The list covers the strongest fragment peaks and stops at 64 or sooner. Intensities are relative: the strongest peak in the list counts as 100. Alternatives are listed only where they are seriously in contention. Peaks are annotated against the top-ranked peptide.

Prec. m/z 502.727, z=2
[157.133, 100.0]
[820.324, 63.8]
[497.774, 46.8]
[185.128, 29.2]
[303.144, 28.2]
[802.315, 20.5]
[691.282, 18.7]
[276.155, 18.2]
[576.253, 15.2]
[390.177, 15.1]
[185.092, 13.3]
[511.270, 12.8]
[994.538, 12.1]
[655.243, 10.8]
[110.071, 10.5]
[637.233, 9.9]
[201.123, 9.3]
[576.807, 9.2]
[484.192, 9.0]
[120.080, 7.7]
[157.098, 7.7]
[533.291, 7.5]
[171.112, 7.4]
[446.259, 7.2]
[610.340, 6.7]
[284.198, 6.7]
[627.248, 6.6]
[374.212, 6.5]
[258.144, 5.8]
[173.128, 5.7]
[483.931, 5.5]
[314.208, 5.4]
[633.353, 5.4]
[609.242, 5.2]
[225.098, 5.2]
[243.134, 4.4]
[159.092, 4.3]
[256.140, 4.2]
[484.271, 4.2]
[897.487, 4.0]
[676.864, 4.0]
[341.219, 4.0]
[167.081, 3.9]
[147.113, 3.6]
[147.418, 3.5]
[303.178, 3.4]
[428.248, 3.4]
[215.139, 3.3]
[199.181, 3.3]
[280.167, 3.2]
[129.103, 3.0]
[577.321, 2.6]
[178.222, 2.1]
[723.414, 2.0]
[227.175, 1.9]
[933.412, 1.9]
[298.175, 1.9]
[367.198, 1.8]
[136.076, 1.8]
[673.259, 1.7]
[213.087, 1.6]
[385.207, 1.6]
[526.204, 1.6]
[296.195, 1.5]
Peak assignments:
ion	m/z
y2	303.14
y3	390.18
y4	576.25
y5	691.28
y6	820.32
y7	933.41
b2	185.13
y6-H2O	802.32
a2	157.13
internal IE-CO	215.14
internal SH	225.10
internal IE	243.13
internal DWSH	526.20
imm H	110.07
imm F	120.08
imm W	159.09
Ranking:
#1 AIEDWSHF (firm)
Modifications: none; Formula: C47H61N11O14; Calculated mass: 1003.4399 Da; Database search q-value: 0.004; Precursor neutral mass: 1003.439 Da; Termini: one end was not made by the enzyme

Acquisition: Sample conditions: run type: standard; material: synthetic tryptic peptide pool. Run on Orbitrap Fusion ETD, fragmented with HCD. The peptides are synthetic standards.